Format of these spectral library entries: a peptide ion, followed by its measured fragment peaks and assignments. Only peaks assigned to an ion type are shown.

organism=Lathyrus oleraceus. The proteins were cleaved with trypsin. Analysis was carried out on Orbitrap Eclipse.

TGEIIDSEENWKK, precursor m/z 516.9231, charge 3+
129.1020 14 y1-H2O
131.0813 55 a2
159.0763 48 b2
288.1196 35 b3
300.1559 17 int GEI
460.7287 20 y7++
574.7836 41 y9++
575.3240 12 y4
631.3259 21 y10++
704.3728 20 y5
724.3572 21 y12++
833.4144 16 y6
920.4468 47 y7
1035.4728 100 y8
1148.5562 37 y9
Certainty: 0.99

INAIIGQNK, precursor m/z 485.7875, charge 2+
84.0440 6 immonium Q-NH3
84.0804 9 immonium K-NH3
86.0961 100 immonium L/I
129.1017 19 y1-H2O
147.1126 4 y1
158.0920 9 int NA-CO
186.0871 12 int NA
200.1391 8 a2
211.1075 16 b2-NH3
228.1342 61 b2
244.1291 7 y2-NH3
261.1557 24 y2
281.1606 4 b3-H2O
282.1452 5 b3-NH3
299.1715 69 b3
371.2040 5 y3-H2O
372.1880 8 y3-NH3
384.2601 5 a4
389.2147 5 y3
412.2556 8 b4
413.2144 5 int IGQN
429.2096 7 y4-NH3
446.2357 63 y4
542.2928 7 y5-NH3
559.3201 100 y5
672.4031 36 y6
743.4402 55 y7
840.4551 5 y8-NH3
857.4824 30 y8
Certainty: 0.99

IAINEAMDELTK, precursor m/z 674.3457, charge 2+
129.1015 12 y1-H2O
130.0855 6 y1-NH3
147.1123 9 y1
157.1329 40 a2
185.1279 43 b2
228.1342 11 int IN
244.0925 10 int NE
248.1604 14 y2
299.1710 5 int AIN
357.1764 8 int INE
361.2443 10 y3
428.2134 9 int AINE
490.2879 13 y4
605.3138 20 y5
736.3550 40 y6
807.3915 66 y7
918.4285 10 y8-H2O
936.4339 39 y8
1032.4698 7 y9-H2O
1033.4482 15 y9-NH3
1050.4773 100 y9
1163.5579 32 y10
1234.5999 23 y11
Certainty: 0.99

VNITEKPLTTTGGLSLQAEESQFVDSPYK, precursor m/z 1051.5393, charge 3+
120.0804 25 immonium F
147.1123 26 y1
214.1186 54 b2
258.1431 18 int EK
407.2290 59 y3
494.2597 70 y4
557.2942 22 b5
609.2891 68 y5
656.8600 27 b13++
708.3593 35 y6
747.9098 44 b15-H2O++
855.4268 44 y7
983.4875 20 y8
1033.5260 28 b20-NH3++
1070.5171 82 y9
1198.6813 21 b11
1199.5525 63 y10
1312.7087 28 b13
1328.5975 85 y11
1399.6342 100 y12
1510.6681 22 y13-NH3
1527.6984 41 y13
Certainty: 0.99

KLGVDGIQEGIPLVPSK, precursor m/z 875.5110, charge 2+
129.1018 15 y1-H2O
147.1125 8 y1
183.1489 6 int IP-CO
211.1443 7 int IP
216.1350 6 y2-H2O
234.1450 11 y2
310.2123 7 int PLV
313.1879 12 y3-H2O
331.1982 100 y3
385.2086 5 int LGVD
430.2666 8 y4
513.3037 8 b5
604.3411 7 b12++
640.4043 29 y6
683.4029 8 b7
997.5287 8 b10
1082.6255 8 a11
1093.5806 5 b11-NH3
1110.6182 46 b11
1237.7172 7 y12
1320.7505 12 b13
1419.8235 44 b14
Certainty: 0.99